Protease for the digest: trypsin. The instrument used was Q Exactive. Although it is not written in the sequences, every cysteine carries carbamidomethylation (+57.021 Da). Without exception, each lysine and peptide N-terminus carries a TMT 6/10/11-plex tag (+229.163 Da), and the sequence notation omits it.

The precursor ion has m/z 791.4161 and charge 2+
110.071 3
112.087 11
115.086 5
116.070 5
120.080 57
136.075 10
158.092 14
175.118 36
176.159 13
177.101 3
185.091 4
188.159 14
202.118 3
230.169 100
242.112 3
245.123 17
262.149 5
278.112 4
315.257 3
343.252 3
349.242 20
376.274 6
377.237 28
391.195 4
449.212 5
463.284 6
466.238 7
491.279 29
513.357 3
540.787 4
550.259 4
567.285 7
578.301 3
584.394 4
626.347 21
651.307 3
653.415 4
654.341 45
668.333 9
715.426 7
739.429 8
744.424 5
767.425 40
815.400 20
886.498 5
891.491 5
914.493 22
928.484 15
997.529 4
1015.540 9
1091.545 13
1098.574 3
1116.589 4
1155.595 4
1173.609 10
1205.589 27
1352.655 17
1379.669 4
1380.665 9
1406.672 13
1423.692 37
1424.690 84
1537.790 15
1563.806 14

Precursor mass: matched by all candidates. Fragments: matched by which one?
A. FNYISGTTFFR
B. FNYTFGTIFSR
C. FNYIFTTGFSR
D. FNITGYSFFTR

Result: C, FNYIFTTGFSR.

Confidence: very high
Ions assigned: 112.09 -> immonium R-NH3; 120.08 -> immonium F; 136.08 -> immonium Y; 158.09 -> y(1)-NH3; 175.12 -> y(1); 230.17 -> cleaved tag; 245.12 -> y(2)-NH3; 262.15 -> y(2); 278.11 -> int. NY; 349.24 -> a(1); 377.24 -> b(1); 391.20 -> int. NYI; 449.21 -> y(4)-NH3; 463.28 -> a(2); 466.24 -> y(4); 491.28 -> b(2); 550.26 -> y(5)-NH3; 567.29 -> y(5); 626.35 -> a(3); 651.31 -> y(6)-NH3; 654.34 -> b(3); 668.33 -> y(6); 739.43 -> a(4); 767.43 -> b(4); 815.40 -> y(7); 886.50 -> a(5); 914.49 -> b(5); 928.48 -> y(8); 997.53 -> b(6)-H2O; 1015.54 -> b(6); 1091.55 -> y(9); 1098.57 -> b(7)-H2O; 1116.59 -> b(7); 1155.60 -> b(8)-H2O; 1173.61 -> b(8); 1205.59 -> y(10)